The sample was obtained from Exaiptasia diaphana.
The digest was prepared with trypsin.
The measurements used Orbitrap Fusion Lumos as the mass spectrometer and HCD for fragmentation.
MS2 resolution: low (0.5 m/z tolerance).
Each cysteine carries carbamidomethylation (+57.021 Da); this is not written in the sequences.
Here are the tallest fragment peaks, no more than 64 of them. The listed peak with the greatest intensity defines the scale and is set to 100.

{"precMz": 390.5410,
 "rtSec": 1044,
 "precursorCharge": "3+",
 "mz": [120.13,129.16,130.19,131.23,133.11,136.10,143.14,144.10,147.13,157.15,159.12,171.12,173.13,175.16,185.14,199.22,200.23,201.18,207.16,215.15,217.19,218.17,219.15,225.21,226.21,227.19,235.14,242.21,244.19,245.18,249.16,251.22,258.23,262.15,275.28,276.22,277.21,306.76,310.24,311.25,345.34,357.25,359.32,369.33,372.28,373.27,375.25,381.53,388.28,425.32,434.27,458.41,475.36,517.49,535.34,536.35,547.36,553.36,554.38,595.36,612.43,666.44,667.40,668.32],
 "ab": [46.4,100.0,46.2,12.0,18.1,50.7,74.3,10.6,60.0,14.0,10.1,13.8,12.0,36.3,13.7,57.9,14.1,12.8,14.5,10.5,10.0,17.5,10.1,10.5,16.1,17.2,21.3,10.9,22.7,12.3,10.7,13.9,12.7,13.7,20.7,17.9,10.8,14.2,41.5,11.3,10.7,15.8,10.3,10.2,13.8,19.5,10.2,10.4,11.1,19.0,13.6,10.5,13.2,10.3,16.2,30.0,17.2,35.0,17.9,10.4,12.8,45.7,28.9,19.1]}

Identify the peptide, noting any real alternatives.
{"GLCGGIHSGIAK": "99%"}

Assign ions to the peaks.
y1-H2O (129.16) | a2 (143.14) | y1 (147.13) | b2 (171.12) | y2 (218.17) | y6++ (306.76) | y4 or b4 (388.28) | y5 (475.36) | y6 (612.43)

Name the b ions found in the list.
b2.